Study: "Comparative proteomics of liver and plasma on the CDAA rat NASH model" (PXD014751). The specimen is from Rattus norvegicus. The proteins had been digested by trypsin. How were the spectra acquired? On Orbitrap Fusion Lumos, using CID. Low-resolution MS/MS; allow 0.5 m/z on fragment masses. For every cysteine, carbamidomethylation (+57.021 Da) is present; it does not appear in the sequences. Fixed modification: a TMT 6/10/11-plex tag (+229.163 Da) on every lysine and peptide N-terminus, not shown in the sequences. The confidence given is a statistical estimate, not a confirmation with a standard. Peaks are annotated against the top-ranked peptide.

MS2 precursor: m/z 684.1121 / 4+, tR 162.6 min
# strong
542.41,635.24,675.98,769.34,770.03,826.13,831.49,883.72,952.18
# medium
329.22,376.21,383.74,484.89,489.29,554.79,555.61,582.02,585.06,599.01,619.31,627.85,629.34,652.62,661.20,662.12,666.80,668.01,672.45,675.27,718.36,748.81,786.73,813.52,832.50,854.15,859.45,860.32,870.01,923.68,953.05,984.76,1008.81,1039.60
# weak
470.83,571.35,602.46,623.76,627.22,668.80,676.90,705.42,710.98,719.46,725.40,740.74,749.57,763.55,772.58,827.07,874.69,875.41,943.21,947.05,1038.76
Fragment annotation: 383.74 is y(4)^2, 484.89 is b(6)^2, 542.41 is b(7)^2, 554.79 is y(8)^2, 599.01 is b(8)^2, 619.31 is b(3), 635.24 is y(15)^3, 718.36 is b(4), 719.46 is b(4) iso1, 748.81 is b(11)^2 or y(18)^3, 769.34 is y(12)^2, 786.73 is y(19)^3, 813.52 is b(12)^2 or b(5)-H2O, 826.13 is y(13)^2, 831.49 is b(5), 832.50 is b(5) iso1, 883.72 is y(14)^2, 952.18 is y(15)^2, 984.76 is b(16)^2, 1008.81 is y(16)^2
Rank 1: FNQVLHDIGENEGGIDKFSR (confidence 99%)
Mods: only the fixed ones; Bonds covered: 9 of 19; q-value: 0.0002; Source protein: 1,4-alpha-glucan branching enzyme (Gbe1, A0A0G2JTB2); Protein positions: 52-71; Precursor neutral mass: 2732.419 Da